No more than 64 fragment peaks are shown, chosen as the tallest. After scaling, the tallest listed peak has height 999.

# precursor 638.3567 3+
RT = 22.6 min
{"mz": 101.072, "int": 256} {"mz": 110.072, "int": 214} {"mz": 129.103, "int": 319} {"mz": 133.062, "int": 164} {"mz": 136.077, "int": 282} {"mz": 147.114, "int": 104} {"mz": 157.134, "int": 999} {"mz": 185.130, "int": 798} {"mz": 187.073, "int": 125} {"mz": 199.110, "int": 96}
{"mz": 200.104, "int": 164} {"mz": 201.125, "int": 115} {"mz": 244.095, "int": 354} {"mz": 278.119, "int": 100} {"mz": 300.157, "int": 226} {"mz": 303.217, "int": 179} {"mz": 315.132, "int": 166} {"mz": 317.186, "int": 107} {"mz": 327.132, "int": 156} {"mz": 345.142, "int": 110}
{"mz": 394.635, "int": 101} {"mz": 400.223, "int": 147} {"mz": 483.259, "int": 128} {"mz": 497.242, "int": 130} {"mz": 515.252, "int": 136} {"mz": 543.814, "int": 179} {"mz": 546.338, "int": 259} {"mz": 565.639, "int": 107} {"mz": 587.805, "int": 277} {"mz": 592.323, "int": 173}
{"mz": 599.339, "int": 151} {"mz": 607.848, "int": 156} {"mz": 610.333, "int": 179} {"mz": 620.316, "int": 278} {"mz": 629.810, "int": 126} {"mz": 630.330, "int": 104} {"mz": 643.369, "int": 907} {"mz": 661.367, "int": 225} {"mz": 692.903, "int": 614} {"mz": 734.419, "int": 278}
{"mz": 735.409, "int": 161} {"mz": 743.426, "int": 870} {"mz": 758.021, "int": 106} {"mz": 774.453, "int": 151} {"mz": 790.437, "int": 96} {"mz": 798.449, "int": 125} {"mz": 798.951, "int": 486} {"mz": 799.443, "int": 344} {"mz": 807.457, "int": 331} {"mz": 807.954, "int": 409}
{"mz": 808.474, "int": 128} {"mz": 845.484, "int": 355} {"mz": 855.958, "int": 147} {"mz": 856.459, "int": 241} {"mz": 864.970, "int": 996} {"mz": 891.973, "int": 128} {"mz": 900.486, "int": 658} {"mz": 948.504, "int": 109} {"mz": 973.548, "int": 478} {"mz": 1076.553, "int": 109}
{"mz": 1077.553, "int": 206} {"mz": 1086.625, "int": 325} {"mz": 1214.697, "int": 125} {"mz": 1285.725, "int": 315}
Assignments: 101.072 imm(Q), 129.103 y1-H2O, 147.114 y1, 157.134 a2, 185.130 b2, 187.073 internal AD, 200.104 internal AQ, 201.125 internal TV, 244.095 internal DQ, 300.157 b3, 303.217 y2, 315.132 internal ADQ, 327.132 internal DQT-H2O, 345.142 internal DQT, 400.223 internal QTVA, 543.814 y9^2, 546.338 y4, 599.339 y10-NH3^2, 607.848 y10^2, 643.369 y11^2, 661.367 y5, 692.903 y12^2, 734.419 y13-H2O^2, 743.426 y13^2, 774.453 y6, 798.449 y14-H2O^2, 798.951 y14-NH3^2, 807.457 y14^2, 807.954 y14^2 13C, 845.484 y7, 855.958 y15-H2O^2, 856.459 y15-NH3^2, 864.970 y15^2, 891.973 y16-NH3^2, 900.486 y16^2, 973.548 y8, 1086.625 y9, 1214.697 y10, 1285.725 y11
Sequence: LADQTVAQIQALDKDRK
Estimated probability: 99%
Formula: C81H141N25O28
Monoisotopic mass: 1912.0378 Da
Precursor error: +5.5 ppm
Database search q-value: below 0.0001
Residues whose order the peaks leave open: K14-D15

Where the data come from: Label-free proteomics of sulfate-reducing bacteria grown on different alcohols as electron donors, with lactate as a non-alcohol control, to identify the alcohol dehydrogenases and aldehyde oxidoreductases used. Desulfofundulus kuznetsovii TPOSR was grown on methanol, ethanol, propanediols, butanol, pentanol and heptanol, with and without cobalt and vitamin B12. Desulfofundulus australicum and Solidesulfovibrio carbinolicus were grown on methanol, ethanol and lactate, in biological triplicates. Experimental condition: material: cells; genotype: wild type; treatment: electron donor: methanol; dose: 20 mM; medium: sulfate basal medium with cobalt and vitamin B12; time: mid-exponential phase. Digest: trypsin. Instrument used: Orbitrap Exploris 480. Fragmentation used: HCD.